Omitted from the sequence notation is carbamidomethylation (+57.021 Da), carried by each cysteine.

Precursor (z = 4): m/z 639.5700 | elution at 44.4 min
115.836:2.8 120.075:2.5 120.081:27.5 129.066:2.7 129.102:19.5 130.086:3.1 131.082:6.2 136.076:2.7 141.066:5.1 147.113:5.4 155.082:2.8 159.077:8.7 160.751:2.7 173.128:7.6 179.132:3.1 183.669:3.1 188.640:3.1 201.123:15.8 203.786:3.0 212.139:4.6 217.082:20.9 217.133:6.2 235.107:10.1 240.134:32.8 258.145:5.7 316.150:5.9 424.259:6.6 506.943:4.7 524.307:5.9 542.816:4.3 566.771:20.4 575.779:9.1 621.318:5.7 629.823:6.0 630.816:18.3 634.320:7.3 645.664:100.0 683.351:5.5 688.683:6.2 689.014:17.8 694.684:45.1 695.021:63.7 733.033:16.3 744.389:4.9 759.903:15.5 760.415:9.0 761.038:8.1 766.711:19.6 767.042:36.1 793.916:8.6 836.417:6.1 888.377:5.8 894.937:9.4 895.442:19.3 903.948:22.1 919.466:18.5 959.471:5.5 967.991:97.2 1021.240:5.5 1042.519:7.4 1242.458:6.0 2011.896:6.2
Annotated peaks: 147.113 y1 +K | 424.259 y7++ | 524.307 y9++ +AE | 759.903 y13++ | 506.943 y13+++ | 919.466 y16++ +GFD | 967.991 y17++ +P | 645.664 y17+++ | 694.684 y18+++ +F | 733.033 y19+++ +D | 766.711 y20+++ +T | 159.077 b2 +GT | 258.145 b3 +V | 129.102 y1-H2O | 130.086 y1-NH3 | 959.471 y17-NH3++ | 141.066 b2-H2O | 240.134 b3-H2O | 131.082 a2 | 155.082 internal-PG | 173.128 internal-TV-CO | 201.123 internal-TV | 217.082 internal-TD | 316.150 internal-VTD | 120.081 imm. F | 695.021 y18+++ 13C | 767.042 y20+++ 13C
Best match: GTVTDFPGFDERADAETLRKAMK [0.90]
PTMs: none | Error: +0.9 ppm | Share of listed intensity explained: 69% | Protein match: Annexin A5 (ANXA5, P08758) | Species: Homo sapiens | Neutral mass: 2554.251 Da | Order not shown by the fragments: G1-T2, G8-D10, E11-D14, A15-E16, T17-M22

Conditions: The sample derives from Homo sapiens. Proteolytic enzyme: trypsin. Dissociation method: HCD.